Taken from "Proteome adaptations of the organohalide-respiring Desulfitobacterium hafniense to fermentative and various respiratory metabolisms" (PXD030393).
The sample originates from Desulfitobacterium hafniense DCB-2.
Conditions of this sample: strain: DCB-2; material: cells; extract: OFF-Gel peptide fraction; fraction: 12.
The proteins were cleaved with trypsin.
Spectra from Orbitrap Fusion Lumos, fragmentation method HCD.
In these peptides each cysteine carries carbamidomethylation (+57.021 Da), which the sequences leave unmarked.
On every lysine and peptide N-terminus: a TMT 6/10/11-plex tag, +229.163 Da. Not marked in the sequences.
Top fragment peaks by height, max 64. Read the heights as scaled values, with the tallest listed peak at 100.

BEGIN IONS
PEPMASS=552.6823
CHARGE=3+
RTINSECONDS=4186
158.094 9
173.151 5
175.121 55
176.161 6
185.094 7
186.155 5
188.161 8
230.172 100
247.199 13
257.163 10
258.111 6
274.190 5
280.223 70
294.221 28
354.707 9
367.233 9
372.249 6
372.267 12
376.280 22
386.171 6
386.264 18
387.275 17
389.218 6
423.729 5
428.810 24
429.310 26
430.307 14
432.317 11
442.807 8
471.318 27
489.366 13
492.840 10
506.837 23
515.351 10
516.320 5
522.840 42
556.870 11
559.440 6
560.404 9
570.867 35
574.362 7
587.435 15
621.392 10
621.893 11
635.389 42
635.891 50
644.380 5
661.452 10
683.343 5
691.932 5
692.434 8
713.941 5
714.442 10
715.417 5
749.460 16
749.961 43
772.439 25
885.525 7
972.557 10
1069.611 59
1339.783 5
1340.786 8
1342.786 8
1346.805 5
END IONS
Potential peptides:
* KPSIGAQEIVR: 0.99
PTMs: only the fixed ones
Precursor mass error: +6.9 ppm
From protein: Phosphate transport regulator (Dhaf_4359, B8FVG2)
Protein positions: 105-115
Taxon: Desulfitobacterium hafniense
Peak assignments: y(1) at 175.121 | y(2) at 274.190 | y(3) at 387.275 | y(4) at 516.320 | y(5) at 644.380 | y(6) at 715.417 | y(7) at 772.439 | y(8) at 885.525 | y(9) at 972.557 | y(10) at 1069.611 | b(1) at 587.435 | b(1)++ at 294.221 | b(3)++ at 386.264 | b(4)++ at 442.807 | b(5)++ at 471.318 | b(6)++ at 506.837 | b(7)++ at 570.867 | b(8)++ at 635.389 | b(9)++ at 691.932 | y(1)-NH3 at 158.094 | y(2)-NH3 at 257.163 | a(1) at 559.440 | internal GAQE at 386.171 | intact tag at 230.172 | b(8)++ 13C at 635.891 | b(9)++ 13C at 692.434